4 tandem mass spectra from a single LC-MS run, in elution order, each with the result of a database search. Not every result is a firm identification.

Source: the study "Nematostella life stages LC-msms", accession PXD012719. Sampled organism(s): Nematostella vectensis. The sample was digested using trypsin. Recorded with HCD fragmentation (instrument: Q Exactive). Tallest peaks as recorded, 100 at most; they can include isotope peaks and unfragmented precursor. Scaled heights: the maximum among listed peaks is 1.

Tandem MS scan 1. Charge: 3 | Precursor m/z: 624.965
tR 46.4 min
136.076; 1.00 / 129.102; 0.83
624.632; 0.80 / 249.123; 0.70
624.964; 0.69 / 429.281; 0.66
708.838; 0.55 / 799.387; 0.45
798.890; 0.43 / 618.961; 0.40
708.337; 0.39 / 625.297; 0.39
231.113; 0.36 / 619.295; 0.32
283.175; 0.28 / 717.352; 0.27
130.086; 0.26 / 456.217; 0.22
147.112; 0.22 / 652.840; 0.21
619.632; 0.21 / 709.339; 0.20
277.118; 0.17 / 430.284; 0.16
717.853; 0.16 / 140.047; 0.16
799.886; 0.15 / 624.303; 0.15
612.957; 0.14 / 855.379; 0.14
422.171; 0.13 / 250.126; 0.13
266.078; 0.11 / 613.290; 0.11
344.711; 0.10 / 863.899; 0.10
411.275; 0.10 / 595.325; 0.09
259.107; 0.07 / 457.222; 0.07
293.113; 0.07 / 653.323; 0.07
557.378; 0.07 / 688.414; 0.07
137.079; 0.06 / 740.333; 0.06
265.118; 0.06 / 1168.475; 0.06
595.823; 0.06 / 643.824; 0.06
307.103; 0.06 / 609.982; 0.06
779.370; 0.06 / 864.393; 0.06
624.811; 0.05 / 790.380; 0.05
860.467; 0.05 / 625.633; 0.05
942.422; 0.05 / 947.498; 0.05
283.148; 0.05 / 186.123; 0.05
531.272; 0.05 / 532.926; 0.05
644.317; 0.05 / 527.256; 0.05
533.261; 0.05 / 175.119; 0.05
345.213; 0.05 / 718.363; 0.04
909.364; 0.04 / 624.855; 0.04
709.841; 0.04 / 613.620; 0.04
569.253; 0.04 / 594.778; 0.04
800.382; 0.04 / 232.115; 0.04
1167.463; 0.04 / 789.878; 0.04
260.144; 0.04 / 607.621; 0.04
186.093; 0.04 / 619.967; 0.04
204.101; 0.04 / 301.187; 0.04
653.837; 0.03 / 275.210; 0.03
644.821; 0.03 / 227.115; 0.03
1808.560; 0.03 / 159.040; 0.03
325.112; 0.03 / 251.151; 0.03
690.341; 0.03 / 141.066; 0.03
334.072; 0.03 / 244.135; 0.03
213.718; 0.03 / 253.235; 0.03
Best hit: not identified

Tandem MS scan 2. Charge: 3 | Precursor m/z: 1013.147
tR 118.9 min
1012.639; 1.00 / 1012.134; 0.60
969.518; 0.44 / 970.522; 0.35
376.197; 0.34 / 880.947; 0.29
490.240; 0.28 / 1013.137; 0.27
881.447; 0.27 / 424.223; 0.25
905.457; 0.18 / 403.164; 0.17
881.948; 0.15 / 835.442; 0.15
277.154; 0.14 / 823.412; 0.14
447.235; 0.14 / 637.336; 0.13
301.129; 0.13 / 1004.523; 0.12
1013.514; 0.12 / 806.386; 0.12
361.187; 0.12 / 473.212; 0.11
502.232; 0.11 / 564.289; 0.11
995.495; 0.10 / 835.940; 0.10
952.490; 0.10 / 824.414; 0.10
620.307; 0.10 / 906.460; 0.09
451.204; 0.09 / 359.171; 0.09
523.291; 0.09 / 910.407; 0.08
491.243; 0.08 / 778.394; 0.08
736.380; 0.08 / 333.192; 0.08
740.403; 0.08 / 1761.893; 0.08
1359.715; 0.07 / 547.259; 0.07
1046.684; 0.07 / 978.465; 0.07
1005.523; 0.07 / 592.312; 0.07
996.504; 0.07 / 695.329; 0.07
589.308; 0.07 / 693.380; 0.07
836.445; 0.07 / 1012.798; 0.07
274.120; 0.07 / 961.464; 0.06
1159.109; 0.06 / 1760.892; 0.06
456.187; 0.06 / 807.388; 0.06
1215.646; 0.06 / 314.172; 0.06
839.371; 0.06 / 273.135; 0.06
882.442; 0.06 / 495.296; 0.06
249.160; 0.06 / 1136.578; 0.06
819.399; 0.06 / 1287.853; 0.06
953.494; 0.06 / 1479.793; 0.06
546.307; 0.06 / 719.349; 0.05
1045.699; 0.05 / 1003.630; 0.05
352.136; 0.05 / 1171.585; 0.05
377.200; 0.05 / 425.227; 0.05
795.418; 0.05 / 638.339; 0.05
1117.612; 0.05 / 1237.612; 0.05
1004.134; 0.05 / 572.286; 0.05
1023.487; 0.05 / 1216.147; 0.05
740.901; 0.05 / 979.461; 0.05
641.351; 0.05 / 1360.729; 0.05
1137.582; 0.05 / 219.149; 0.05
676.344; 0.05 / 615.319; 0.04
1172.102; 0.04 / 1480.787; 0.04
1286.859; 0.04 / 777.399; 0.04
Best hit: no reliable match

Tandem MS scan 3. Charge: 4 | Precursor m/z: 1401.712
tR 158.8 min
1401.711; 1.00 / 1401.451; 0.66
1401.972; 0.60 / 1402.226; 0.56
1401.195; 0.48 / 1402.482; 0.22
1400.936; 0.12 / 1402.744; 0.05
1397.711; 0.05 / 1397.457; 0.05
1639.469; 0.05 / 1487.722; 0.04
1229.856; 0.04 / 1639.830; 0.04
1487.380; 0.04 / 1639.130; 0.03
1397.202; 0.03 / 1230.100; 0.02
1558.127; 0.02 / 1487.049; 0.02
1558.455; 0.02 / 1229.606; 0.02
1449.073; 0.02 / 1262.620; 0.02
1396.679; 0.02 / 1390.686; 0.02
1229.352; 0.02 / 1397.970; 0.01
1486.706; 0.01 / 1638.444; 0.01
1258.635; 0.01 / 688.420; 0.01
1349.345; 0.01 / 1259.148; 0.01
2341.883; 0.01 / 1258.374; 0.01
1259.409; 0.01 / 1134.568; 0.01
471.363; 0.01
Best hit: no reliable match

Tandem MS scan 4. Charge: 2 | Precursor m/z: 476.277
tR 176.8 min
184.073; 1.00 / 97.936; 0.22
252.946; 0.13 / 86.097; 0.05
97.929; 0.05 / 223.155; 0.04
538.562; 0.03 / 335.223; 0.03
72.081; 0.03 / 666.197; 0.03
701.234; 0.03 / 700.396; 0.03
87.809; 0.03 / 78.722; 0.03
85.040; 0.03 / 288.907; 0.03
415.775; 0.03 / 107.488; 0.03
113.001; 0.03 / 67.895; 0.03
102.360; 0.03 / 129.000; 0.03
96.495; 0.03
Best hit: no confident match